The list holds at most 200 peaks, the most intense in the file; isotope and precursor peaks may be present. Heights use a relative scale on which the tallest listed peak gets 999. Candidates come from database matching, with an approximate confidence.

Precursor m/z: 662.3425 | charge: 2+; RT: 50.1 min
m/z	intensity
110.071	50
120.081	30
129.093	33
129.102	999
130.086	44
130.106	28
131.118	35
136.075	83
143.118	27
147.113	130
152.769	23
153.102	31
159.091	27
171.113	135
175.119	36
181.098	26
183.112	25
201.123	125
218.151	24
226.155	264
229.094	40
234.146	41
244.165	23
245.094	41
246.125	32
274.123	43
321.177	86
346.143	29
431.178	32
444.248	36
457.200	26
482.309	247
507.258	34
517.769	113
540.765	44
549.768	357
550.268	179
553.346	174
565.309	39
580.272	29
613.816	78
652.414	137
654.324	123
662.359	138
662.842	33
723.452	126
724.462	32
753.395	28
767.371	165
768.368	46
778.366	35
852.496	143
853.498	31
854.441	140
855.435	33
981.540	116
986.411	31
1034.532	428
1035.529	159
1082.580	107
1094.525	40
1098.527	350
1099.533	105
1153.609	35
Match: PKPM(+15.99)TVFWSSK (99%)
PTMs: oxidation on M4
Monoisotopic mass: 1322.6693 Da
Precursor error: +0.9 ppm
From protein: 5-methyltetrahydropteroyltriglutamate--homocysteine S-methyltransferase (ER69, A0A3Q7ILD3)
Residues: 535-545
Neutral mass: 1322.670 Da
Peak annotations: 120.081 = immonium F | 129.102 = y(1)-H2O | 130.086 = y(1)-NH3 | 130.106 = y(1)-H2O 13C | 147.113 = y(1) | 159.091 = immonium W | 226.155 = b(2) | 234.146 = y(2) | 321.177 = y(3) | 346.143 = internal PM(+15.99)T | 507.258 = y(4) | 517.769 = y(9)-CH4SO(2+) | 540.765 = y(9)-H2O(2+) | 549.768 = y(9)(2+) | 550.268 = y(9)(2+) 13C | 613.816 = y(10)(2+) | 654.324 = y(5) | 753.395 = y(6) | 854.441 = y(7) | 1034.532 = y(9)-CH4SO | 1035.529 = y(9)-CH4SO 13C | 1098.527 = y(9) | 1099.533 = y(9) 13C

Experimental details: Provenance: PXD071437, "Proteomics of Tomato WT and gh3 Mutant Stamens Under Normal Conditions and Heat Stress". Species: Solanum lycopersicum. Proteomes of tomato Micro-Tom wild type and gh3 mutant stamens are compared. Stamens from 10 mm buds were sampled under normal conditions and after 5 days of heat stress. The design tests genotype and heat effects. Experimental condition: strain: Micro-Tom; material: stamens from 10 mm floral buds. The proteins underwent trypsin digestion. The instrument used was Q Exactive.